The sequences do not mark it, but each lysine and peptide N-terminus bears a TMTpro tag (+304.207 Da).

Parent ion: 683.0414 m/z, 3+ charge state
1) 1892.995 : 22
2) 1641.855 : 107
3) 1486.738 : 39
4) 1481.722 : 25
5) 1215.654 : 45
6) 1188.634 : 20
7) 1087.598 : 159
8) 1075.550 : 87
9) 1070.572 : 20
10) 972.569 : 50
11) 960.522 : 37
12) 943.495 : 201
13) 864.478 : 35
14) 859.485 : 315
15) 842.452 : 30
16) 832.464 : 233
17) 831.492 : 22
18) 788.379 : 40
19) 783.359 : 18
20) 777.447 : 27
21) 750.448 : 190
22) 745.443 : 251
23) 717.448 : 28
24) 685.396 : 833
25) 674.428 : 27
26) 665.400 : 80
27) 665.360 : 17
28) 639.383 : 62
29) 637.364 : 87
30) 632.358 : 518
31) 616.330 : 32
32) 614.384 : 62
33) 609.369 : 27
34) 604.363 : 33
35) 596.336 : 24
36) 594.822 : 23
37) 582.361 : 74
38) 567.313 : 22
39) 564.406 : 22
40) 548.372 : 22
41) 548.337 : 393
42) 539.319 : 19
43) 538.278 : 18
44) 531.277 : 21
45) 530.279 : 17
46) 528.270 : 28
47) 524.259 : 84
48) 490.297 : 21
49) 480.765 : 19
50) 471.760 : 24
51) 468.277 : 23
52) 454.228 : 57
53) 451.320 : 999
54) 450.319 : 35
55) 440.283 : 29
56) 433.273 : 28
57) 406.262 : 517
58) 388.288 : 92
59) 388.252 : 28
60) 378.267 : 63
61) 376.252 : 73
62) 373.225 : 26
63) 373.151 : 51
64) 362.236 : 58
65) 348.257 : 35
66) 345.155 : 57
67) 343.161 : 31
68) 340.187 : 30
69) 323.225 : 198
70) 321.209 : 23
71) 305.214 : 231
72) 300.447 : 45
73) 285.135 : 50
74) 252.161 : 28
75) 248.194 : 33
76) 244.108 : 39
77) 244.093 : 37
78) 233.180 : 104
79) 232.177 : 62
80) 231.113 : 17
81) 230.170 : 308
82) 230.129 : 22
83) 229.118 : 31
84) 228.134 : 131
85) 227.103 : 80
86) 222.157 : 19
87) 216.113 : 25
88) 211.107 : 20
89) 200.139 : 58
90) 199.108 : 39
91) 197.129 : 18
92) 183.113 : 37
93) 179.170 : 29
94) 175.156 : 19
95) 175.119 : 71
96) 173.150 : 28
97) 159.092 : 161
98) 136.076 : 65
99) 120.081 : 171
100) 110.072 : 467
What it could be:
1) TPELNLDQFHD[Dehydrated]K (prob. 90%)
Mods: dehydration on D11; Molecular formula: C80[13C]14H145N19[15N]4O27; Precursor error: -0.4 ppm; Matched intensity: 68%; Bonds covered: 10 of 11; Residues the ladder does not order: P2-E3
Fragment ions: 110.072 -> imm H; 120.081 -> imm F; 199.108 -> internal PE-CO; 200.139 -> internal LN-CO; 227.103 -> internal PE; 228.134 -> internal LN; 229.118 -> internal LD; 244.093 -> internal DQ; 285.135 -> internal FH; 305.214 -> intact tag; 340.187 -> internal PEL; 343.161 -> internal NLD; 378.267 -> a1+; 406.262 -> b1+; 451.320 -> y1+; 454.228 -> internal PELN; 471.760 -> y5-H2O++; 480.765 -> y5++; 538.278 -> y6++; 548.337 -> y2+; 567.313 -> internal PELNL; 594.822 -> y7++; 604.363 -> a3+; 632.358 -> b3+; 685.396 -> y3+; 717.448 -> a4+; 745.443 -> b4+; 831.492 -> a5+; 832.464 -> y4+; 842.452 -> b5-NH3+; 859.485 -> b5+; 943.495 -> y5-NH3+; 960.522 -> y5+; 972.569 -> b6+; 1070.572 -> b7-NH3+; 1075.550 -> y6+; 1087.598 -> b7+; 1188.634 -> y7+; 1215.654 -> b8+; 1641.855 -> y11+

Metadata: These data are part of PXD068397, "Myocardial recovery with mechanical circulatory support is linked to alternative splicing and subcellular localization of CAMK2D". This sample is of Homo sapiens origin. The study seeks molecular signatures of myocardial recovery (reverse remodeling) after left ventricular assist device support in heart failure. Paired pre- and post-LVAD myocardial samples from responders and non-responders, plus non-failing control hearts, were profiled by RNA-seq and TMT proteomics and phosphoproteomics, with follow-up in rodent cardiomyocytes and engineered heart tissues. Peptides were produced with trypsin as the protease. Spectrometer: Q Exactive HF-X. Multiply charged fragments may be listed at their singly charged m/z, since the data were charge-deconvoluted.